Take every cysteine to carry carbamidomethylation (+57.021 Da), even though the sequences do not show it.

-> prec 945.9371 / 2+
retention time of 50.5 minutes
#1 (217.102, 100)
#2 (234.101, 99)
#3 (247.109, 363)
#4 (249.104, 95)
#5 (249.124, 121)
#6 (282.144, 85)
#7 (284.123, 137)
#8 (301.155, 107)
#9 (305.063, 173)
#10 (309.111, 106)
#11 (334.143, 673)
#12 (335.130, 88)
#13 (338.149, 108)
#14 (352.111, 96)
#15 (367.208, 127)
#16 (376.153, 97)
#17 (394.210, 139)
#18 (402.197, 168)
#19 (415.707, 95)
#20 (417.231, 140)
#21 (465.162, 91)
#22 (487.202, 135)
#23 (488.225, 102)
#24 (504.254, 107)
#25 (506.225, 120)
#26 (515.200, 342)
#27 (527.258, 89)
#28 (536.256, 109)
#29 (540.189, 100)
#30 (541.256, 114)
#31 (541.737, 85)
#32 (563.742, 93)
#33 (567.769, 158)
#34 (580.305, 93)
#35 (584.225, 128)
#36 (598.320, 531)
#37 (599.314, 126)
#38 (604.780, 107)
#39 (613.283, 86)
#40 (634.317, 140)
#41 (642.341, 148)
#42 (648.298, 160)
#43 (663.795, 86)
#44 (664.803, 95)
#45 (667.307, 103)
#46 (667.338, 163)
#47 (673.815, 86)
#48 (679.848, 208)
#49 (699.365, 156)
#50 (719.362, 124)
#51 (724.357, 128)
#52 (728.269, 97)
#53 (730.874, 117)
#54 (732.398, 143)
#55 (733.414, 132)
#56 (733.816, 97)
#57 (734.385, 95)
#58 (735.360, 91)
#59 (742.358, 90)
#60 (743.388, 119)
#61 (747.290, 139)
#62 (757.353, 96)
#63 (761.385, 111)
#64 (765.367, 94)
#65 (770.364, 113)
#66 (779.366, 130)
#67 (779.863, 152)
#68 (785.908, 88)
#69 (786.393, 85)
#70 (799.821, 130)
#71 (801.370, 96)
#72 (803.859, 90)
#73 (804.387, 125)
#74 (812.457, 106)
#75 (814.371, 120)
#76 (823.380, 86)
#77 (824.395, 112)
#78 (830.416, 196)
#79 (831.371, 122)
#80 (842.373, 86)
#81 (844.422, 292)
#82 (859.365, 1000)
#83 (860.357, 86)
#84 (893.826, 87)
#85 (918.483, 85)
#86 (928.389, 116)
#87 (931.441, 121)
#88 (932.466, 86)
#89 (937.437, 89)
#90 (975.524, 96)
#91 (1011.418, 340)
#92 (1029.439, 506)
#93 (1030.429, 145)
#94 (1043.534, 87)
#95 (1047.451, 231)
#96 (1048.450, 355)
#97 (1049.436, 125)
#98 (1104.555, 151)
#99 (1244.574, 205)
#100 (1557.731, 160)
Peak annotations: [(247.11, "y2 +PM"), (334.14, "y3 +S"), (648.30, "y6 +TNV"), (844.42, "y8 +PV"), (305.06, "b2 +HS(ph)"), (515.20, "b4 +PL"), (859.37, "b8"), (1047.45, "b10 +ST"), (1557.73, "b15"), (779.37, "b15++"), (504.25, "b5-H3PO4"), (584.23, "b5-H2O"), (728.27, "b7-H2O"), (761.39, "b8-H3PO4"), (928.39, "b9-H2O"), (1029.44, "b10-H2O"), (563.74, "b11-H2O++"), (613.28, "b12-H2O++"), (663.80, "b13-H2O++"), (770.36, "b15-H2O++"), (814.37, "b16-NH3++"), (487.20, "a4"), (831.37, "a8"), (402.20, "int(TNVS)"), (598.32, "int(PVTNVS)"), (779.86, "b15++ isotope")]
Proposed sequence: HS(ph)PLSSGISTPVTNVSPM (90%)
Mods: phosphorylation on S2
Formula: C77H128N21O30PS
Bond coverage: 7 of 17
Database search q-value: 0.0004
Source protein: KN motif and ankyrin repeat domain-containing protein 1 (KANK1, Q14678)
Protein positions: 241-258
Taxon: Homo sapiens
Neutral mass: 1889.860 Da
Specificity: one end was not made by the enzyme
Order taken from the database: H1-S2, P3-L4, S5-I8, S9-T10, P11-V12, T13-V15, P17-M18

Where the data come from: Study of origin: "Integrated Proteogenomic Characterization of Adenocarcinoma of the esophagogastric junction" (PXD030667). Sample from Homo sapiens. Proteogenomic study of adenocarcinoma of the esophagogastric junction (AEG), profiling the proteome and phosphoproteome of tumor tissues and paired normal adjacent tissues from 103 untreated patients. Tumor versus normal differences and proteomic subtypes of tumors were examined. Proteins were proteolysed with trypsin. Recorded on autoflex.